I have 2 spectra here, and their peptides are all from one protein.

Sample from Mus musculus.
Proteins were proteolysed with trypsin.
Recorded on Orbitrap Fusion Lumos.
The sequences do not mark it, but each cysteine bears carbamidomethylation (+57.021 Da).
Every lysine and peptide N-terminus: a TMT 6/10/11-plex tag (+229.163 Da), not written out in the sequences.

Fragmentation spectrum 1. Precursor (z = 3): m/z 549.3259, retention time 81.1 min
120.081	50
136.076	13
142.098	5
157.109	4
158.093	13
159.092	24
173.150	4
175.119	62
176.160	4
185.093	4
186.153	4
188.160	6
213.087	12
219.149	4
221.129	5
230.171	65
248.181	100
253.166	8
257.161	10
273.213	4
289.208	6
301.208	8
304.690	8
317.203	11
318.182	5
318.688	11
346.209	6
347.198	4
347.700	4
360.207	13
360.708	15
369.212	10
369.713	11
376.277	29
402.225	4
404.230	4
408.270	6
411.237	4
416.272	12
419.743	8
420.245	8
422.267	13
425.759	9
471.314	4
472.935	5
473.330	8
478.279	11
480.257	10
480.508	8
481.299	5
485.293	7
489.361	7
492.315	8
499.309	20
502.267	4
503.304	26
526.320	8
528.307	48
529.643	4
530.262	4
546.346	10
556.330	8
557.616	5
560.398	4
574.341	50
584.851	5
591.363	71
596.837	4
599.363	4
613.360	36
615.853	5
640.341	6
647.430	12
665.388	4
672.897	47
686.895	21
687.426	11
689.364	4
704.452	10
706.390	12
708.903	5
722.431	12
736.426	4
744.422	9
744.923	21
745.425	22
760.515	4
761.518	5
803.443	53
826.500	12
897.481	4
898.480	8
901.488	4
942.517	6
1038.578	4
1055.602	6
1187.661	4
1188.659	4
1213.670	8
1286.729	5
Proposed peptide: SVSALRPDLGFVR
Estimated confidence: 99%
Interpreted peaks: immonium F at 120.08, y1-H2O+ at 157.11, y1-NH3+ at 158.09, y1+ at 175.12, internal PD-CO at 185.09, internal PD at 213.09, tag ion at 230.17, y2-NH3+ at 257.16, a1+ at 289.21, b1+ at 317.20, internal LGF at 318.18, y7++ at 402.23, y3-NH3+ at 404.23, b2+ at 416.27, b6++ at 422.27, y4+ at 478.28, b3-H2O+ at 485.29, b3+ at 503.30, b8++ at 528.31, internal PDLGF at 530.26, a4+ at 546.35, b4-H2O+ at 556.33, b4+ at 574.34, b9++ at 584.85, y5+ at 591.36, b10++ at 613.36, y11++ at 615.85, y12++ at 665.39, b11++ at 686.90, b5+ at 687.43, y6-NH3+ at 689.36, y6+ at 706.39, b12++ at 736.43, y7+ at 803.44, b6-NH3+ at 826.50, y8-NH3+ at 942.52, b8-NH3+ at 1038.58, b8+ at 1055.60, y11-NH3+ at 1213.67

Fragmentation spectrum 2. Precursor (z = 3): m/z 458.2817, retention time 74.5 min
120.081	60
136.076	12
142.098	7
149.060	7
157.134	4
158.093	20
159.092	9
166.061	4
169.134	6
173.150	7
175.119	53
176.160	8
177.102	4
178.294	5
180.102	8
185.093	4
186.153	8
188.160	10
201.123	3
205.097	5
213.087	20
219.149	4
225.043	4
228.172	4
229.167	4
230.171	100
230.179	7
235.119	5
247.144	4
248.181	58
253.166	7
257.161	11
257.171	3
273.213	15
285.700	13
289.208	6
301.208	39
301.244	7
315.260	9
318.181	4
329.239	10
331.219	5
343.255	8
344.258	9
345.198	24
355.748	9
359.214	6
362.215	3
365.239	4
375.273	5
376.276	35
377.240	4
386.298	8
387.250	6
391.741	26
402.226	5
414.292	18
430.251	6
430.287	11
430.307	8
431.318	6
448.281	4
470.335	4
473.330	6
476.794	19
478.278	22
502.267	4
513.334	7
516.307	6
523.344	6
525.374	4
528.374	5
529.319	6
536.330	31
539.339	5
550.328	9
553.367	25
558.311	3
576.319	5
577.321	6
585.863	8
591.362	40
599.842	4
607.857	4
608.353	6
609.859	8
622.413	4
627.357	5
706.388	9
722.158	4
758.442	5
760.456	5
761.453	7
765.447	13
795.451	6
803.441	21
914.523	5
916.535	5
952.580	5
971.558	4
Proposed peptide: ALRPDLGFVR
Estimated confidence: 99%
Interpreted peaks: immonium F at 120.08, y1-NH3+ at 158.09, y1+ at 175.12, tag ion at 230.17, y2-NH3+ at 257.16, a1+ at 273.21, b3++ at 285.70, b1+ at 301.21, internal LGF at 318.18, a2+ at 386.30, b5++ at 391.74, y7++ at 402.23, b2+ at 414.29, b6++ at 448.28, b7++ at 476.79, y4+ at 478.28, b8++ at 550.33, b3-NH3+ at 553.37, y5+ at 591.36, y6+ at 706.39, b5-NH3+ at 765.45, y7+ at 803.44, b7+ at 952.58

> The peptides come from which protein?
Plasmolipin (Pllp, Q9DCU2).

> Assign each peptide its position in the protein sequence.
SVSALRPDLGFVR (22-34), ALRPDLGFVR (25-34).

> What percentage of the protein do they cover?
Coverage by residue: 13 of 182 (7%).